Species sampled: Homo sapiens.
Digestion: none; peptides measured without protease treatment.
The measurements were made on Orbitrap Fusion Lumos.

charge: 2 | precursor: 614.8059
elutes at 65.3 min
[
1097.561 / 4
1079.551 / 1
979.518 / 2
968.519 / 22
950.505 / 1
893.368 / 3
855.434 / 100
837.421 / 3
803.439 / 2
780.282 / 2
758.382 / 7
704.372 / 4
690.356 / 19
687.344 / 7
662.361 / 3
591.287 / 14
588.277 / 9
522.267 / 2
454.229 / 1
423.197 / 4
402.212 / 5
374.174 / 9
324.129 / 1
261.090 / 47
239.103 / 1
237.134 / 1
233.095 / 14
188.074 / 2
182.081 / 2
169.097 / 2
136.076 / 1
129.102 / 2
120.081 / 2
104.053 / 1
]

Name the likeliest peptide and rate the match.
1. MELPAVGEHVF | 0.99

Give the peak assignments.
M immonium (104.053), F immonium (120.081), int. PA (169.097), a2 (233.095), int. HV (237.134), b2 (261.090), int. GEH (324.129), b3 (374.174), y3 (402.212), int. VGEH (423.197), int. PAVGE (454.229), y5 (588.277), int. PAVGEH (591.287), y6 (687.344), y7 (758.382), y8-18 (837.421), y8 (855.434), y9-18 (950.505), y9 (968.519), y10-18 (1079.551), y10 (1097.561)

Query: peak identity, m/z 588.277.
The signal at m/z 588.277 corresponds to y5, namely the last 5 residues (GEHVF), charge 1+.

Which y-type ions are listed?
y3, y5, y6, y7, y8, y9 and y10.